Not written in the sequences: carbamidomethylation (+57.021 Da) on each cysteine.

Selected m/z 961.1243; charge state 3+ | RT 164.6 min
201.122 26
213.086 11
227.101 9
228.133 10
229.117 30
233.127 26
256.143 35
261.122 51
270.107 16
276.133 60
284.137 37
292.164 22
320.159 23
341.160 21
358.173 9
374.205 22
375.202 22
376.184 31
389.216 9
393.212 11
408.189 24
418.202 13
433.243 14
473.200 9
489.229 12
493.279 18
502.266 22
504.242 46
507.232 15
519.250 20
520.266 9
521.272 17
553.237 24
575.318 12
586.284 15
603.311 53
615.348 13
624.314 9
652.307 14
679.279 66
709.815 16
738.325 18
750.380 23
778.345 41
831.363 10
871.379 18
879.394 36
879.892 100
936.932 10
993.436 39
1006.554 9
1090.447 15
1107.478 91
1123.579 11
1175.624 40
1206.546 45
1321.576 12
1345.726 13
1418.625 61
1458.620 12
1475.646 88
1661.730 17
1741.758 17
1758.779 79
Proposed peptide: DLFQVFPYIPWGPDVNNTVCTNER (very strong, 99%)
Mods: only the fixed ones | Molecular formula: C131H189N33O39S | Monoisotopic mass: 2880.3541 Da | Backbone bonds with an ion: 18 of 23 | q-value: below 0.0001 | Species: Mus musculus | Residues the ladder does not order: D1-L2, P7-I9, N22-R24
Peak assignments:
201.122 26 a2
213.086 11 int PD
227.101 9 ?
228.133 10 int QV
229.117 30 b2
233.127 26 int PY-CO
256.143 35 int PW-CO
261.122 51 int PY
270.107 16 int GPD
276.133 60 int FQ
284.137 37 int PW
292.164 22 ?
320.159 23 ?
341.160 21 int PWG
358.173 9 b3-H2O
374.205 22 int PYI
375.202 22 int FQV
376.184 31 b3
389.216 9 int LFQ
393.212 11 ?
408.189 24 int FPY
418.202 13 y3
433.243 14 ?
473.200 9 ?
489.229 12 ?
493.279 18 ?
502.266 22 ?
504.242 46 b4
507.232 15 ?
519.250 20 y4
520.266 9 ?
521.272 17 int FPYI
553.237 24 int PWGPD
575.318 12 a5
586.284 15 b5-NH3
603.311 53 b5
615.348 13 ?
624.314 9 ?
652.307 14 int PWGPDV
679.279 66 y5
709.815 16 y12^2
738.325 18 y13^2
750.380 23 b6
778.345 41 y6
831.363 10 y14^2
871.379 18 y15-NH3^2
879.394 36 y7
879.892 100 y15^2
936.932 10 ?
993.436 39 y8
1006.554 9 ?
1090.447 15 y9-NH3
1107.478 91 y9
1123.579 11 b9
1175.624 40 ?
1206.546 45 y10
1321.576 12 y11
1345.726 13 ?
1418.625 61 y12
1458.620 12 y13-NH3
1475.646 88 y13
1661.730 17 y14
1741.758 17 y15-NH3
1758.779 79 y15

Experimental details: This sample is of Mus musculus origin. Conditions of this sample: genotype: wild type. The protein sample was treated with trypsin for digestion. Peptides were fragmented with HCD and the spectra were recorded on Q Exactive Plus.